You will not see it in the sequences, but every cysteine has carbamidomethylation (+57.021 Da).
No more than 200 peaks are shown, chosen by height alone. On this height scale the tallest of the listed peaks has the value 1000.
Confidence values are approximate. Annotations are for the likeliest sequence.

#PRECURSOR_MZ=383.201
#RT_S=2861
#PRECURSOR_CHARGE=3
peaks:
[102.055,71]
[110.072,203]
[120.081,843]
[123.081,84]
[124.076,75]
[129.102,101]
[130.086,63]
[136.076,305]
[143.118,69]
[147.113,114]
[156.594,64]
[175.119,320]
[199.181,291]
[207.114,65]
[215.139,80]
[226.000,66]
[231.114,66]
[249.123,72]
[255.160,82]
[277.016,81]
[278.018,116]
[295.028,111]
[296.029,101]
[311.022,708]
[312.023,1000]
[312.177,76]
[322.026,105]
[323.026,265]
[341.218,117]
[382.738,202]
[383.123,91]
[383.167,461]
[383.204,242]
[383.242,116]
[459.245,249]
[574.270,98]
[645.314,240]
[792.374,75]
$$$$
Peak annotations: 120.08 F immonium; 175.12 y1; 199.18 a2; 459.25 y3; 645.31 y5; 110.07 H immonium; 574.27 y4; 312.18 y2; 792.37 y6; 102.06 E immonium; 156.59 y2^2
Rank 1: IIEFADFHR
Posterior probability: 0.99
Molecular formula: C54H78N14O14 | Calculated monoisotopic mass: 1146.5822 Da | Matched intensity: 34% | Bond coverage: 6 of 8 | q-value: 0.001 | Measured neutral mass: 1146.581 Da | Residues the ladder does not order: I1-E3

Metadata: Digestion: trypsin. Spectra were acquired by HCD fragmentation; the instrument was Q Exactive.